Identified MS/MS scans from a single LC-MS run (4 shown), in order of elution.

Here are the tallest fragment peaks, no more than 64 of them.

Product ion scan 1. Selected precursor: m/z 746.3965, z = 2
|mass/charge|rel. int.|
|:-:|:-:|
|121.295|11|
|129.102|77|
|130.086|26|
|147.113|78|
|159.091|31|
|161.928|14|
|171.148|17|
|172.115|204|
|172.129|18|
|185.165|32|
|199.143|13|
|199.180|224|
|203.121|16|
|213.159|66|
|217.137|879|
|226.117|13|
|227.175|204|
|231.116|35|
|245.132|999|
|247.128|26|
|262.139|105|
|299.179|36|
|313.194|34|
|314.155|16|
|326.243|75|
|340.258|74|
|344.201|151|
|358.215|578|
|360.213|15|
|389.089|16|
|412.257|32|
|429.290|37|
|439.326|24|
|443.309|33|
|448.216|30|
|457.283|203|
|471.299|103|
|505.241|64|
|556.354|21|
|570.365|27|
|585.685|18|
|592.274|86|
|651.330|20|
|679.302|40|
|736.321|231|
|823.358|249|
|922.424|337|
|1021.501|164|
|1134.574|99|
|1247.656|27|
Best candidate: MLIIVVSGSSGWDK
Probability correct: 99%
Molecular formula: C67H110N16O20S | Species: Homo sapiens | Order not shown by the fragments: M1-L2
Peak annotations: 147.11 y1+; 262.14 y2+; 448.22 y3+; 505.24 y4+; 592.27 y5+; 679.30 y6+; 736.32 y7+; 823.36 y8+; 922.42 y9+; 1021.50 y10+; 1134.57 y11+; 1247.66 y12+; 245.13 b2+; 358.22 b3+; 471.30 b4+; 570.37 b5+; 129.10 y1-H2O+; 130.09 y1-NH3+; 217.14 a2+; 171.15 int(VV-CO); 185.17 int(IV-CO); 199.14 int(VV); 199.18 int(LI-CO); 213.16 int(IV); 227.18 int(LI); 326.24 int(IIV); 340.26 int(LII); 439.33 int(LIIV); 159.09 Imm-W

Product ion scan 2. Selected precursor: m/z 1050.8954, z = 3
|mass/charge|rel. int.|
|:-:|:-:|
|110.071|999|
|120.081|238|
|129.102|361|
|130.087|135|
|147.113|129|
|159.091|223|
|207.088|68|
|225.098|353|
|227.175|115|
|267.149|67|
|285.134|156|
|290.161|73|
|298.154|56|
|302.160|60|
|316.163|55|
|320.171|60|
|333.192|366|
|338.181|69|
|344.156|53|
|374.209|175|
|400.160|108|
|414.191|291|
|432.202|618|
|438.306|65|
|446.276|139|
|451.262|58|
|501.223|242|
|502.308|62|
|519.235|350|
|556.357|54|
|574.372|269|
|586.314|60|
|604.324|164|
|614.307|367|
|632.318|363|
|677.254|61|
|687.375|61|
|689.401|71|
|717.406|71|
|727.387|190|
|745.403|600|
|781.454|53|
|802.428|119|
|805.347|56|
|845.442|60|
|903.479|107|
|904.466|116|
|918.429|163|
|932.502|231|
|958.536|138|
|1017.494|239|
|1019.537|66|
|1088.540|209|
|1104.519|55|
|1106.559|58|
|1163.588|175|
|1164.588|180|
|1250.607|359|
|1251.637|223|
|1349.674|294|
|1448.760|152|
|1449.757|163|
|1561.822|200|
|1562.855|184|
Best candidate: FFHSLLGTNAKM(ox)LIIVVSGSSGWDKLWK
Probability correct: 99%
Molecular formula: C148H228N36O38S | Species: Homo sapiens | Order not shown by the fragments: F1-H3, N9-A10, K11-I14, G22-W23
Peak annotations: 147.11 y1+; 333.19 y2+; 446.28 y3+; 574.37 y4+; 689.40 y5+; 932.50 y7+; 1019.54 y8+; 1106.56 y9+; 1163.59 y10+; 1250.61 y11+; 1349.67 y12+; 1448.76 y13+; 1561.82 y14+; 432.20 b3+; 519.24 b4+; 632.32 b5+; 745.40 b6+; 802.43 b7+; 903.48 b8+; 1088.54 b10+; 129.10 y1-H2O+; 130.09 y1-NH3+; 316.16 y2-NH3+; 556.36 y4-H2O+; 414.19 b3-H2O+; 501.22 b4-H2O+; 614.31 b5-H2O+; 727.39 b6-H2O+; 267.15 a2+; 604.32 a5+; 717.41 a6+; 207.09 int(HS-H2O); 225.10 int(HS); 227.18 int(LL); 285.13 int(FH); 320.17 int(HSL-H2O); 338.18 int(HSL); 344.16 int(GTNA); 374.21 int(M(ox)LI); 502.31 int(KM(ox)LI); 110.07 Imm-H; 120.08 Imm-F; 159.09 Imm-W; 1164.59 y10+ M+1; 1449.76 y13+ M+1

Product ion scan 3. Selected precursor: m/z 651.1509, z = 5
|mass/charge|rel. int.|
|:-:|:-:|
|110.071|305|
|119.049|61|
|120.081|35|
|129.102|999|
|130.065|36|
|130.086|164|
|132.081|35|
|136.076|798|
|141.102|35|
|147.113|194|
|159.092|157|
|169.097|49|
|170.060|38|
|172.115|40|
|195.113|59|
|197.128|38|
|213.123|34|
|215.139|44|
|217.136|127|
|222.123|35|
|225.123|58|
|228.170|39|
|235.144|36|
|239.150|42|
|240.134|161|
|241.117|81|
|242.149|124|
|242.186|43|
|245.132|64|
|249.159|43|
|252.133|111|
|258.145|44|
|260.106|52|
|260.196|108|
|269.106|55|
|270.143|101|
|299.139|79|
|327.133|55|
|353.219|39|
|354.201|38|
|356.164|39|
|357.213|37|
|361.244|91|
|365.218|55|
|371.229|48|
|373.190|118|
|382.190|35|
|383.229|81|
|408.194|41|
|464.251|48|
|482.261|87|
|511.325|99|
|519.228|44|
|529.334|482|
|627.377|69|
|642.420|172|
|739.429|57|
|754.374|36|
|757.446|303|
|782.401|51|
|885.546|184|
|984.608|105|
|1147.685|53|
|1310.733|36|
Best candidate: KELQKWDFIHMIQMLYYVKDIPATLK
Probability correct: 99%
Molecular formula: C154H239N35O38S2 | Species: Homo sapiens | Order not shown by the fragments: K1-E2, Q4-K5, W6-L15, P22-A23
Peak annotations: 147.11 y1+; 260.20 y2+; 361.24 y3+; 529.33 y5+; 642.42 y6+; 757.45 y7+; 885.55 y8+; 984.61 y9+; 383.23 y10+++; 1310.73 y11+; 258.15 b2+; 371.23 b3+; 627.38 b5+; 129.10 y1-H2O+; 130.09 y1-NH3+; 242.19 y2-H2O+; 511.33 y5-H2O+; 739.43 y7-H2O+; 240.13 b2-H2O+; 241.12 b2-NH3+; 353.22 b3-H2O+; 354.20 b3-NH3+; 482.26 b4-NH3+; 141.10 int(PA-CO); 169.10 int(PA); 197.13 int(TL-H2O); 215.14 int(TL); 217.14 int(MI-CO); 228.17 int(VK); 242.15 int(LQ); 245.13 int(MI); 252.13 int(PAT-H2O); 260.11 int(QM); 269.11 int(HM); 270.14 int(PAT); 299.14 int(YY-CO); 327.13 int(YY); 357.21 int(KDI); 373.19 int(MIQ); 382.19 int(IHM); 408.19 int(MLY); 110.07 Imm-H; 120.08 Imm-F; 136.08 Imm-Y; 159.09 Imm-W

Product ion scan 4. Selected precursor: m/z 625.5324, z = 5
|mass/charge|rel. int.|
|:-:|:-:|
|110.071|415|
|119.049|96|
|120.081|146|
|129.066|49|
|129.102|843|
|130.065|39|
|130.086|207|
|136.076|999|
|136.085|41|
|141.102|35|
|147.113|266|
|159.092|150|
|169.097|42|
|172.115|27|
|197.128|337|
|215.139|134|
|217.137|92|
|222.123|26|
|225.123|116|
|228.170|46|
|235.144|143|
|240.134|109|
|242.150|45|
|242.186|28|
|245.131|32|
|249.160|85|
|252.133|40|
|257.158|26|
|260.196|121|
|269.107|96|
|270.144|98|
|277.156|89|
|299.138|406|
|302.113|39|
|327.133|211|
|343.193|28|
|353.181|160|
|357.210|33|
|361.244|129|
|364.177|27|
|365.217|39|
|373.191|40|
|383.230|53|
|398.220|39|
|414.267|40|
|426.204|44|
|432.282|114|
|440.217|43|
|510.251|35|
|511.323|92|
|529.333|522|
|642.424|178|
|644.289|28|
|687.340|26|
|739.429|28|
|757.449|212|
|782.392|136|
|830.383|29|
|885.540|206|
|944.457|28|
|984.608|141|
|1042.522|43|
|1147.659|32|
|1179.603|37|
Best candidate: ELQKWDFIHMIQMLYYVKDIPATLK
Probability correct: 90%
Molecular formula: C148H227N33O37S2 | Species: Homo sapiens | Order not shown by the fragments: E1-W5, D6-Y15
Peak annotations: 147.11 y1+; 260.20 y2+; 361.24 y3+; 432.28 y4+; 529.33 y5+; 642.42 y6+; 757.45 y7+; 885.54 y8+; 984.61 y9+; 1147.66 y10+; 383.23 y10+++; 343.19 b5++; 129.10 y1-H2O+; 130.09 y1-NH3+; 242.19 y2-H2O+; 414.27 y4-H2O+; 511.32 y5-H2O+; 739.43 y7-H2O+; 225.12 b2-H2O+; 353.18 b3-H2O+; 782.39 b6-H2O+; 1042.52 b8-H2O+; 1179.60 b9-H2O+; 215.14 a2+; 141.10 int(PA-CO); 169.10 int(PA); 217.14 int(MI-CO); 228.17 int(VK); 242.15 int(LQ); 245.13 int(MI); 249.16 int(LY-CO); 252.13 int(PAT-H2O); 269.11 int(HM); 270.14 int(PAT); 277.16 int(LY); 299.14 int(YY-CO); 302.11 int(WD); 327.13 int(YY); 357.21 int(KDI); 373.19 int(MIQ); 398.22 int(FIH); 426.20 int(YYV); 440.22 int(LYY); 510.25 int(HMIQ); 110.07 Imm-H; 120.08 Imm-F; 136.08 Imm-Y; 159.09 Imm-W

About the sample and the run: The biological source of the sample is Homo sapiens. Enzyme: trypsin. The fragmentation method was HCD.